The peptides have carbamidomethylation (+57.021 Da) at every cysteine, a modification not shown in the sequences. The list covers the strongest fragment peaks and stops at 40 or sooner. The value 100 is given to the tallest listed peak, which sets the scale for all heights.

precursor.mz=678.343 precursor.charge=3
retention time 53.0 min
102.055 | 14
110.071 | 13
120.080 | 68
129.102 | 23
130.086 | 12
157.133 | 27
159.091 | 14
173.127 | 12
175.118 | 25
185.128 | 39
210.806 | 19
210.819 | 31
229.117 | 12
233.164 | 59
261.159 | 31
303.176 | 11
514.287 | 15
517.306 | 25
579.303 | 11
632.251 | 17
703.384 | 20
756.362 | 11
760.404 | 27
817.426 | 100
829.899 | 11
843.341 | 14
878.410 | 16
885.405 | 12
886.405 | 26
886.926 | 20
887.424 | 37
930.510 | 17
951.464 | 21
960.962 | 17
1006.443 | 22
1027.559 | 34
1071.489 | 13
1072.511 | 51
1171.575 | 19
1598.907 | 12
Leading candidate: LFNSGDKDEPLGGWTIQR
Probability: 0.99
Modifications: none; Chemical formula: C90H137N25O29; Monoisotopic mass: 2032.0014 Da; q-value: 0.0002; Protein match: Lamin-A-like isoform X2 (LOC116306100, A0A6P8IXY5); Protein positions: 454-471; Residues whose order the peaks leave open: L1-F2, S4-E9, T15-I16
Interpreted peaks:
102.055 | 14 imm E
110.071 | 13 ?
120.080 | 68 imm F
129.102 | 23 ?
130.086 | 12 ?
157.133 | 27 ?
159.091 | 14 imm W
173.127 | 12 ?
175.118 | 25 y1
185.128 | 39 ?
210.806 | 19 ?
210.819 | 31 ?
229.117 | 12 ?
233.164 | 59 a2
261.159 | 31 b2
303.176 | 11 y2
514.287 | 15 y9²⁺
517.306 | 25 y4
579.303 | 11 ?
632.251 | 17 ?
703.384 | 20 y5
756.362 | 11 ?
760.404 | 27 y6
817.426 | 100 y7
829.899 | 11 y15²⁺
843.341 | 14 ?
878.410 | 16 y16-NH3²⁺
885.405 | 12 ?
886.405 | 26 ?
886.926 | 20 y16²⁺
887.424 | 37 y16²⁺ 13C
930.510 | 17 y8
951.464 | 21 y17-H2O²⁺
960.962 | 17 ?
1006.443 | 22 b9
1027.559 | 34 y9
1071.489 | 13 ?
1072.511 | 51 ?
1171.575 | 19 ?
1598.907 | 12 ?

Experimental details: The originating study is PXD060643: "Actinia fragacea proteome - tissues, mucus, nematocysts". In terms of species, the sample is from Actinia fragacea. The sample: extract: SDT buffer protein extract, trypsin digest. Digested with trypsin. Analysis was carried out on Q Exactive HF.